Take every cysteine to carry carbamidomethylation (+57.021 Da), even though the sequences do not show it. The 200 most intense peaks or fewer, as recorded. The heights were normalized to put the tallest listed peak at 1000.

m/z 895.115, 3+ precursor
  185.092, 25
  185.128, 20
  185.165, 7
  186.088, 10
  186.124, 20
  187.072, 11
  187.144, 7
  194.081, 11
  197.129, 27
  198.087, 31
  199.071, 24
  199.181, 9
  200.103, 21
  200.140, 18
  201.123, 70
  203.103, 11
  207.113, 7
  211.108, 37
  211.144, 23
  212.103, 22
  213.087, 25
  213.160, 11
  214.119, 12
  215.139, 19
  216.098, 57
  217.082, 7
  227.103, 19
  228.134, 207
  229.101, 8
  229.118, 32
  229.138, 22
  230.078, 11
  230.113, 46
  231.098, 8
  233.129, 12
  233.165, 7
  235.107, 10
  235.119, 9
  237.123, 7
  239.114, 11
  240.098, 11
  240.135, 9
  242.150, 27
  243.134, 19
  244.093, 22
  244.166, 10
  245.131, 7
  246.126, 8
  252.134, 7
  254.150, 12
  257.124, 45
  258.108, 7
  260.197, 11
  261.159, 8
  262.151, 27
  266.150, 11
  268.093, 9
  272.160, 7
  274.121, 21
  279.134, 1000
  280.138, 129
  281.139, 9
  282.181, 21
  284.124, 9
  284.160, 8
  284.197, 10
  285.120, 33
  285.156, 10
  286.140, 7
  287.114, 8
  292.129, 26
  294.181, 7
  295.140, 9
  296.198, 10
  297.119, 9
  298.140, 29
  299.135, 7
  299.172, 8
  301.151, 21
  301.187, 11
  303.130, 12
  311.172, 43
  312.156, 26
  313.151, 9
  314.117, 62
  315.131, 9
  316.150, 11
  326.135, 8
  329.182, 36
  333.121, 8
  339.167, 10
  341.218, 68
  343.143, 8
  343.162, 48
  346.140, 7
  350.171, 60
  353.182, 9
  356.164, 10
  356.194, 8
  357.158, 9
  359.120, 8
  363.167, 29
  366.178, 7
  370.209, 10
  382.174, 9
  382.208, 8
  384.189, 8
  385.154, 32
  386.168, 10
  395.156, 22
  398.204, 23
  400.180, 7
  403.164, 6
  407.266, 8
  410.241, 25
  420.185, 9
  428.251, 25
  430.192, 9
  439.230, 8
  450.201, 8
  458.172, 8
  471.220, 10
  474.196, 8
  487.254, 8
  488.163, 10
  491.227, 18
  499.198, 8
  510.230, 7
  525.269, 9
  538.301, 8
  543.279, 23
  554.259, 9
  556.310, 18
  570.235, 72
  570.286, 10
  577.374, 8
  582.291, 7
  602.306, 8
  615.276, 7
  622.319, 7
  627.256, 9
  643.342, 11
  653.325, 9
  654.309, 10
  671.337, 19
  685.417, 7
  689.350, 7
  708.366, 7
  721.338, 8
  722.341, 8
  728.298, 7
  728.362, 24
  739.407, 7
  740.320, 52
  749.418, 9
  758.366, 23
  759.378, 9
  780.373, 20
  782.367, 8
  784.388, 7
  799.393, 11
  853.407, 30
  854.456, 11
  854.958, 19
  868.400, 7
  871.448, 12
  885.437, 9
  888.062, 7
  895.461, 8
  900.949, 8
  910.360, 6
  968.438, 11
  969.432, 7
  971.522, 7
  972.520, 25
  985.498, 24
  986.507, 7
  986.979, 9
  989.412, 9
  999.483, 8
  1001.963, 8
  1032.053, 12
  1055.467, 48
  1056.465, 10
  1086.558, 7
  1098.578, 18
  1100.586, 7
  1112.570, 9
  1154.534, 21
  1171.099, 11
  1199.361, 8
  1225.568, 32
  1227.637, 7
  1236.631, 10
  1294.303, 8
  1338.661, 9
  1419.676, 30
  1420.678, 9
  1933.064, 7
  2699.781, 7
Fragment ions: 185.092 int. TT-H2O | 185.128 int. LA | 198.087 int. SQ-H2O | 200.103 int. AQ | 200.140 a2 | 201.123 int. LS | 203.103 int. TT | 207.113 int. YA-CO | 211.108 b2-NH3 | 212.103 int. QT-H2O | 216.098 int. SQ | 228.134 b2 | 229.118 int. LD | 229.138 b2 13C | 230.078 int. DN | 230.113 int. QT | 235.107 int. YA | 242.150 int. QL | 254.150 int. SLA-H2O | 257.124 int. QQ | 272.160 int. SLA | 279.134 y2 | 280.138 y2 13C | 281.139 y2 13C2 | 282.181 int. LAP | 285.120 int. SQS-H2O | 292.129 int. QY | 298.140 int. SLD-H2O | 301.151 int. AQT | 303.130 int. SQS | 311.172 int. QLS-H2O | 316.150 int. SLD | 329.182 int. QLS | 341.218 b3 | 343.162 int. LDN | 350.171 y3 | 356.194 int. NLQ | 363.167 int. QYA | 370.209 int. LQQ | 410.241 b4-H2O | 420.185 int. QQY | 428.251 b4 | 430.192 int. SLDN | 471.220 int. DNLQ | 491.227 int. QQYA | 538.301 b5-H2O | 556.310 b5 | 643.342 b6 | 871.448 b8 | 985.498 b9 | 986.507 b9 13C | 1098.578 b10
Leading candidate: VQLSQSLDNLQQYAQTTSQSLAPY, probability 0.90
Molecular formula: C116H183N31O42; Calculated monoisotopic mass: 2682.3137 Da; Share of listed intensity explained: 58%; Bonds covered: 10 of 23; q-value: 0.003; Termini: one end was not made by the enzyme; Stretches of unproven order: V1-Q2, L7-D8, Q11-L21, P23-Y24

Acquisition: Proteolysis was carried out with trypsin. MS instrument: Q Exactive | fragmentation: HCD.